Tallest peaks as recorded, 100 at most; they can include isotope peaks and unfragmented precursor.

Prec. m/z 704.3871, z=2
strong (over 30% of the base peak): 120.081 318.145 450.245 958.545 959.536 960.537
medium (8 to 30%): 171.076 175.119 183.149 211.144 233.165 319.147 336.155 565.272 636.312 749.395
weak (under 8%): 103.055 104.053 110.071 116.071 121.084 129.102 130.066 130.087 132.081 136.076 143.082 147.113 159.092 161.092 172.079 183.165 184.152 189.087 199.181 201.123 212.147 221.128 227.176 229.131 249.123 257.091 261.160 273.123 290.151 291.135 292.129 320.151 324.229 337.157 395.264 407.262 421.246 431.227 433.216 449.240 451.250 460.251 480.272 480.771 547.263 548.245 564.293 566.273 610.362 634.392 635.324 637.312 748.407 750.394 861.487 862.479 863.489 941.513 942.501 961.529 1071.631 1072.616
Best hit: STFIPILAN[Deamidated]GFAR
Assignment confidence: 98%
Elemental formula: C66H102N16O18; Theoretical neutral mass: 1406.7558 Da; Matched intensity: 85%
Fragment ions: 175.119: y1; 450.245: y4; 565.272: y5; 636.312: y6; 749.395: y7; 862.479: y8; 959.536: y9; 480.272: y9++; 1072.616: y10; 189.087: b2; 336.155: b3; 449.240: b4; 229.131: y2-NH3; 433.216: y4-NH3; 548.245: y5-NH3; 942.501: y9-NH3; 171.076: b2-H2O; 318.145: b3-H2O; 431.227: b4-H2O; 161.092: a2; 421.246: a4; 183.149: internal IP-CO; 199.181: internal IL-CO; 211.144: internal IP; 221.128: internal TF-CO; 227.176: internal IL; 233.165: internal FI-CO; 249.123: internal TF; 261.160: internal FI; 324.229: internal IPI; 395.264: internal PILA; 120.081: immonium F; 121.084: immonium F 13C; 172.079: b2-H2O 13C; 184.152: internal IP-CO 13C; 212.147: internal IP 13C; 319.147: b3-H2O 13C; 320.151: b3-H2O 13C2; 337.157: b3 13C; 451.250: y4 13C; 480.771: y9++ 13C; 566.273: y5 13C; 637.312: y6 13C; 750.394: y7 13C; 863.489: y8 13C; 960.537: y9 13C

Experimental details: Enzyme used for proteolysis: trypsin. Instrument used: Q Exactive.